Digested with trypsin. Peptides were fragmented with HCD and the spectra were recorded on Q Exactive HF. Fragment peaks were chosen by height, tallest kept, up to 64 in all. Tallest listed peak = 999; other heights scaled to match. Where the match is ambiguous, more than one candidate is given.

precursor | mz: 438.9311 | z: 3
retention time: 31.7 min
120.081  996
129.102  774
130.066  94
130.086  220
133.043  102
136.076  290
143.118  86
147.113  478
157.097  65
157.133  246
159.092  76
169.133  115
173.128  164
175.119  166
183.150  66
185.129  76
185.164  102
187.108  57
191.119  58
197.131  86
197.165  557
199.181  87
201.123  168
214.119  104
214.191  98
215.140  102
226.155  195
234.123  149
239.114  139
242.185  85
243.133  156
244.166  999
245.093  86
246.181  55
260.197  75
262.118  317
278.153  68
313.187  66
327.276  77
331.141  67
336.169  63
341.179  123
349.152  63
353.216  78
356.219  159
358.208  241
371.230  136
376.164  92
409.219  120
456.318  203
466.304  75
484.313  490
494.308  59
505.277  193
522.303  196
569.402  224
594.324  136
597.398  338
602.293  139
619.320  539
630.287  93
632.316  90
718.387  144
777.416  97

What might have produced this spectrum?
KIEILVNFNPK (prob. 0.99)

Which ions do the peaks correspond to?
imm. F 120.081, y1-18 129.102, y1-17 130.086, y1 147.113, internal-VN 214.119, a2 214.191, internal-IE-28 215.140, y2-18 226.155, internal-NF-28 234.123, b2 242.185, internal-IE 243.133, y2 244.166, internal-NF 262.118, y3-17 341.179, b3-18 353.216, internal-IEI 356.219, y3 358.208, b3 371.230, internal-NFN 376.164, a4 456.318, b4-18 466.304, b4 484.313, y4 505.277, a5 569.402, b5 597.398, y5-17 602.293, y5 619.320, y6 718.387

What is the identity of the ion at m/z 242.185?
For m/z 242.185, the assignment is b2: the first 2 residues (KI), charge 1+.